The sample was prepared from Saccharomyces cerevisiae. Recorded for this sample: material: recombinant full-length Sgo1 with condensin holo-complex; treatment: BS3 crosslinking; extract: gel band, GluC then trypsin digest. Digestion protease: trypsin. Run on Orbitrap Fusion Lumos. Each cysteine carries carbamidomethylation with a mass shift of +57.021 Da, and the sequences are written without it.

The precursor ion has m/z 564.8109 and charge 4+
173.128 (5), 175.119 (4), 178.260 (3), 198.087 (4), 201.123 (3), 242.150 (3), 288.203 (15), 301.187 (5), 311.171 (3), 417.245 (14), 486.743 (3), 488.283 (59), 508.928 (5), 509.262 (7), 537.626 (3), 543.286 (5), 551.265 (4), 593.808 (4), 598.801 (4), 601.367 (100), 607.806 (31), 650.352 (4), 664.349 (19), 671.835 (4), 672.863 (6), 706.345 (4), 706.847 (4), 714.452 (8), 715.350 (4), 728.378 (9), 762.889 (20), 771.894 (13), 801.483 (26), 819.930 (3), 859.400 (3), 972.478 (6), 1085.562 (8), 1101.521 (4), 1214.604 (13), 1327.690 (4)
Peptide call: LSYHKDDLIEIQSILAELR
Probability: 99%
Lower-ranked matches: nothing close
Calculated monoisotopic mass: 2255.2161 Da
Matched intensity: 86%
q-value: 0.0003
Protein: Glycerophosphocholine phosphodiesterase GDE1 (GDE1, Q02979)
Protein positions: 157-175
Neutral mass: 2255.214 Da
Fragment ions:
  173.128 a2
  175.119 y1
  201.123 b2
  242.150 int(IQ)
  288.203 y2
  301.187 y5++
  417.245 y3
  486.743 b8++
  488.283 y4
  543.286 b9++
  598.801 b10-H2O++
  601.367 y5
  607.806 b10++
  664.349 b11++
  714.452 y6
  728.378 b12++
  762.889 b13-H2O++
  771.894 b13++
  801.483 y7
  819.930 b14-NH3++
  859.400 b7
  972.478 b8
  1085.562 b9
  1214.604 b10
  1327.690 b11